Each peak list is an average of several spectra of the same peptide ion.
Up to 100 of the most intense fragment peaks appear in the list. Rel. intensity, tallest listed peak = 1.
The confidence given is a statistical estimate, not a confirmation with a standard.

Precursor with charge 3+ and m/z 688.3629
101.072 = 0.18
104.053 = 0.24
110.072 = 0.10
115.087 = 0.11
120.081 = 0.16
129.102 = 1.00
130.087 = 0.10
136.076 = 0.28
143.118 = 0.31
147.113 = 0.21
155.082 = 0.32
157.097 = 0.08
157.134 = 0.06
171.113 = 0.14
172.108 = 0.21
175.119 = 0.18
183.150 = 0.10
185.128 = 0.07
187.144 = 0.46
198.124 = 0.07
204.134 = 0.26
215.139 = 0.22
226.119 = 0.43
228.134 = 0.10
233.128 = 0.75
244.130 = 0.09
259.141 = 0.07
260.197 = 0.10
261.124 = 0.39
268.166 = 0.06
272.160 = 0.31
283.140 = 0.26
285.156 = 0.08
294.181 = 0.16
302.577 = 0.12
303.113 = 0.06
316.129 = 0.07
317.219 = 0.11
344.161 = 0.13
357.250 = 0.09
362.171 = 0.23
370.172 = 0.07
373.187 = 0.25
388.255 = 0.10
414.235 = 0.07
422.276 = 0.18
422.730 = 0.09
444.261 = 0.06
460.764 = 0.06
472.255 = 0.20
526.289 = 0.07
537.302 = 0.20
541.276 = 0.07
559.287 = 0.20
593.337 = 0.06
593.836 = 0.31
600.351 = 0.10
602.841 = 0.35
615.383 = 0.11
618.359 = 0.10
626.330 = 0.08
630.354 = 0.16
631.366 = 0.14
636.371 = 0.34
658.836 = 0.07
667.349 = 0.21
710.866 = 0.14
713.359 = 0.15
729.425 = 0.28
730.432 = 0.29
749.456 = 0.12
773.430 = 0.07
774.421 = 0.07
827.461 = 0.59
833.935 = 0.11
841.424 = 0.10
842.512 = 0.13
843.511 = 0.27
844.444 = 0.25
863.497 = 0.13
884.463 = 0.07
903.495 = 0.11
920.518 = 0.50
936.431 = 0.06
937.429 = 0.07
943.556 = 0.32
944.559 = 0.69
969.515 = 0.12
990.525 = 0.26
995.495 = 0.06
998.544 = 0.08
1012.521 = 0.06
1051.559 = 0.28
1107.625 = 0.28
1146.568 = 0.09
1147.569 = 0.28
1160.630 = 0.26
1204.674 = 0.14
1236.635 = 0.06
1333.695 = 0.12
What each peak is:
ion	m/z
y1 +K	147.113
y2 +F	294.181
y3 +K	422.276
y4 +D	537.302
y5 +V	636.371
y6 +I	749.456
y7 +N	863.497
y8 +G	920.518
y8++	460.764
y9 +M	1051.559
y9++	526.289
y11 +GQ	1236.635
y12 +P	1333.695
y12++	667.349
y13++ +S	710.866
y15++ +FV	833.935
b1 +[Carbamyl]-K	172.108
b8	884.463
b9 +Q	1012.521
y1-H2O	129.102
y1-NH3	130.087
y5-H2O	618.359
y8-NH3	903.495
y12-NH3++	658.836
b5-NH3	626.330
b6-NH3	713.359
b9-NH3	995.495
internal PGQ	283.140
internal GNI	285.156
internal MGN	303.113
internal SPGQ	370.172
internal PQF	373.187
internal PQFV	472.255
internal PQFVS	559.287
immonium Q	101.072
immonium M	104.053
immonium F	120.081
Call: [Carbamyl]-KPQFVSPGQMGNIVDKFK (90%) / K[Carbamyl]PQFVSPGQMGNIVDKFK (5%)
The site of the modification is ambiguous.
Elemental formula: C93H147N25O26S | Calculated monoisotopic mass: 2062.0670 Da | Intensity explained: 35% | Protein match: 2-dehydro-3-deoxyphosphooctonate aldolase (kdsA, P0A715) | Protein positions: 139-156 | Species: Escherichia coli

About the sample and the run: This sample is of Escherichia coli origin. Fragmentation | HCD.